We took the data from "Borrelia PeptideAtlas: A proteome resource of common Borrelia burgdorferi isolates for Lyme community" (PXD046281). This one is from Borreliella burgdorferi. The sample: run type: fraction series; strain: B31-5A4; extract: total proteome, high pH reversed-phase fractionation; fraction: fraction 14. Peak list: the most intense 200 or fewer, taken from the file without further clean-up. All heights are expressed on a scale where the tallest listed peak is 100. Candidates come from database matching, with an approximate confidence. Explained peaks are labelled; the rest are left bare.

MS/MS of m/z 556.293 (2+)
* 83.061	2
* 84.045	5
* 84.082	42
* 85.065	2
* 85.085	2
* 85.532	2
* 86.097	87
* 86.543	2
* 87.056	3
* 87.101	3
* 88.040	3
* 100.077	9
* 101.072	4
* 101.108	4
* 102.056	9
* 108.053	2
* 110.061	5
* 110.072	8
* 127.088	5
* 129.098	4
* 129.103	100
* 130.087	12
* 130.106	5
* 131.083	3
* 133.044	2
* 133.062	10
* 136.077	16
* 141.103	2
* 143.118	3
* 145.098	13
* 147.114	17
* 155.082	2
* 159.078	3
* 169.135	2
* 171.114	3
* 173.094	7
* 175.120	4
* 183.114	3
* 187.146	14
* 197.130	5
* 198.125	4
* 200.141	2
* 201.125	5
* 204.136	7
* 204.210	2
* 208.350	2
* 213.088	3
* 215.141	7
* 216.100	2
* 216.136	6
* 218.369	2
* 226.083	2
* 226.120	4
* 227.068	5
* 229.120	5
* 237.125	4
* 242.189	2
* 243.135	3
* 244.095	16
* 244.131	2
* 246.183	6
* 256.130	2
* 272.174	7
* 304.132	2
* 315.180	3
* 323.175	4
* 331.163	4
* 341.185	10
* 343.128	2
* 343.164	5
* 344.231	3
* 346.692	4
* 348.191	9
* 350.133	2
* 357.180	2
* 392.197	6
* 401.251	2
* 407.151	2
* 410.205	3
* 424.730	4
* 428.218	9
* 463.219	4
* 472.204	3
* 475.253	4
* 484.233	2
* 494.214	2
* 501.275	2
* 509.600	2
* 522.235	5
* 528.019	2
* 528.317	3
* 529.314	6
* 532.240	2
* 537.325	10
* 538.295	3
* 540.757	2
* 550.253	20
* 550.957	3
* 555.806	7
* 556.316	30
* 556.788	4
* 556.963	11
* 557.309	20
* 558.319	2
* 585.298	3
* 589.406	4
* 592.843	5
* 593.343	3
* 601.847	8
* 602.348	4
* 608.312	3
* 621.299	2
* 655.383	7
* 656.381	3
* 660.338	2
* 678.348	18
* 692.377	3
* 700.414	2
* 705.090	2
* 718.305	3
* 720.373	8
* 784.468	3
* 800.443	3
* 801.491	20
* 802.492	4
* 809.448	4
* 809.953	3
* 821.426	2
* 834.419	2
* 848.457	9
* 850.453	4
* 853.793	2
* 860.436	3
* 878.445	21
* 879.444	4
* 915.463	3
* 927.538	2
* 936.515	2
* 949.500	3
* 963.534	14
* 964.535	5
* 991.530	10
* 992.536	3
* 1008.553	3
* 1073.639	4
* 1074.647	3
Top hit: no peptide assigned